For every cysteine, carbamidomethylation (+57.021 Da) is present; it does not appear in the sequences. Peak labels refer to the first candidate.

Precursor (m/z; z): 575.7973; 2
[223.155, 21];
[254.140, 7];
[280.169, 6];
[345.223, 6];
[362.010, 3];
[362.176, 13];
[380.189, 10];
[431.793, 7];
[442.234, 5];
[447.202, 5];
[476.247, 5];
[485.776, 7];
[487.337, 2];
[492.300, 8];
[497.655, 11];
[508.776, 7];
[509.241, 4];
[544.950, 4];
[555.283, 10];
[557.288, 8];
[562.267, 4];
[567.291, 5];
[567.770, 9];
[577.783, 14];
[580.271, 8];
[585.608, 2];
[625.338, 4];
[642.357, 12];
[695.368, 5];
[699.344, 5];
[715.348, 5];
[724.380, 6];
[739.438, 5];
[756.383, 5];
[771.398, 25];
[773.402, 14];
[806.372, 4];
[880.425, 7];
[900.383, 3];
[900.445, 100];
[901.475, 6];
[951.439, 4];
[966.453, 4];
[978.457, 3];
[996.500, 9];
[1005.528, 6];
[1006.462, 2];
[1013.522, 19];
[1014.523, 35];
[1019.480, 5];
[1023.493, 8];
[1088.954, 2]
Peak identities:
y3+ +GLR 345.223
y6+ +APE 642.357
y7+ +E 771.398
y8+ +E 900.445
y9+ +L 1013.522
b3+ +HLE 380.189
b4+ +E 509.241
b5+ +A 580.271
b7+ +PE 806.372
y6-NH3+ 625.338
y9-NH3+ 996.500
b3-H2O+ 362.176
b5-H2O+ 562.267
a2+ 223.155
precursor-NH3++ 567.291
First choice: HLEEAPEGLR - 99%
Formula: C49H79N15O17
Theoretical neutral mass: 1149.5778 Da
Mass error: +1.9 ppm
Share of listed intensity explained: 49%
Bond coverage: 6 of 9
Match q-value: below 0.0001
Residues whose order the peaks leave open: P6-E7, G8-R10

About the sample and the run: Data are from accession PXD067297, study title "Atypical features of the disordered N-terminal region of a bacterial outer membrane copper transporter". The sample comes from Caulobacter vibrioides NA1000. Conditions of this sample: strain: NA1000; medium: PYE. Digestion enzyme: trypsin. Spectra from timsTOF Pro.